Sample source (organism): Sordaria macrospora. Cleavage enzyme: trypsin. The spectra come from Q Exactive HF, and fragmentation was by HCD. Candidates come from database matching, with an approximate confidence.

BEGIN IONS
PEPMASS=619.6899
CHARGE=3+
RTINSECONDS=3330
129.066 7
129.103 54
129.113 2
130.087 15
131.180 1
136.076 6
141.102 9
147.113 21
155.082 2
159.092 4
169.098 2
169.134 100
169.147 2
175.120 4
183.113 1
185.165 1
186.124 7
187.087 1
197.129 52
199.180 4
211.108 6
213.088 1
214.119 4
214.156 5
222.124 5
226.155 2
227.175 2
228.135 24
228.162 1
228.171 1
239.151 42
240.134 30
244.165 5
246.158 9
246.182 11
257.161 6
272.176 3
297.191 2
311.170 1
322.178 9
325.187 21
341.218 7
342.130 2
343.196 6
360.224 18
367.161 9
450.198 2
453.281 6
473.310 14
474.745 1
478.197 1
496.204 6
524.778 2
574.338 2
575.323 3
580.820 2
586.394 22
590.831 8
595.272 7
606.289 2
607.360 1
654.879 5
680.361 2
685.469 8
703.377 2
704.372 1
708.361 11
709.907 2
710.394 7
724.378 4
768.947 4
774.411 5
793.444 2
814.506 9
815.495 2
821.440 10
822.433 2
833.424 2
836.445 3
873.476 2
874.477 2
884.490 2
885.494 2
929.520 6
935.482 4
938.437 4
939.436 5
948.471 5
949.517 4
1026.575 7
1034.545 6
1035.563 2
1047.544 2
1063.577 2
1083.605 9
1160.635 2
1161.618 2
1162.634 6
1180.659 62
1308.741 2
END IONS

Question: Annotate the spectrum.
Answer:
129.103,y1-H2O
130.087,y1-NH3
147.113,y1
197.129,a2
228.171,y2-H2O
246.182,y2
322.178,b3
325.187,int. PVQ
341.218,int. LIN
342.130,int. PDE
343.196,y3-NH3
360.224,y3
367.161,int. PGPD
453.281,int. PVQK
473.310,y4
496.204,int. PGPDE
586.394,y5
590.831,y11(2+)
595.272,int. PGPDEV
607.360,int. PVQKPG
654.879,y12(2+)
685.469,y6
709.907,y13-H2O(2+)
710.394,y13-NH3(2+)
814.506,y7
929.520,y8
1026.575,y9
1083.605,y10
1162.634,y11-H2O
1180.659,y11
1308.741,y12

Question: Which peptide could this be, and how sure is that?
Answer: [Gln->pyro-Glu]-QIPVQKPGPDEVLINVK, probability 0.99